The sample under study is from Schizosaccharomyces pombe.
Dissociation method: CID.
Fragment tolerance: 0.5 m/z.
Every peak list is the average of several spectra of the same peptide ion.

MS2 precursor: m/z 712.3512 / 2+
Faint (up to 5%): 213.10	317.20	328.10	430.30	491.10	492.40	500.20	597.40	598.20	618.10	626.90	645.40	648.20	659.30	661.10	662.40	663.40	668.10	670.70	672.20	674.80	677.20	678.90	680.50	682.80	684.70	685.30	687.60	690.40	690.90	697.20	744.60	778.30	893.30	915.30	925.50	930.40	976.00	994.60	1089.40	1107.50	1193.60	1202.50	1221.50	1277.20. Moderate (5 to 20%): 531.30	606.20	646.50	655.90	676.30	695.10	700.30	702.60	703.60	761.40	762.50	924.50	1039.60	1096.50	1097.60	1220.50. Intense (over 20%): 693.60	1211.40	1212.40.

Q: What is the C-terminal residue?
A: Lysine (K).

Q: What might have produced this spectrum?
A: IVDGDYDDTLLGK 99%

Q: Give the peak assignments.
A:
b2+ 213.10
y3+ 317.20
b3+ 328.10
y4+ 430.30
b5+ 500.20
y5+ 531.30
y12++ 655.90
b6+ 663.40
y7+ 761.40
y7+ isotope 762.50
b7+ 778.30
b8+ 893.30
y8+ 924.50
y8+ isotope 925.50
y9+ 1039.60
b10-H2O+ 1089.40
y10+ 1096.50
y10+ isotope 1097.60
b10+ 1107.50
y11-H2O+ 1193.60
b11-H2O+ 1202.50
y11+ 1211.40
y11+ isotope 1212.40
b11+ 1220.50
b11+ isotope 1221.50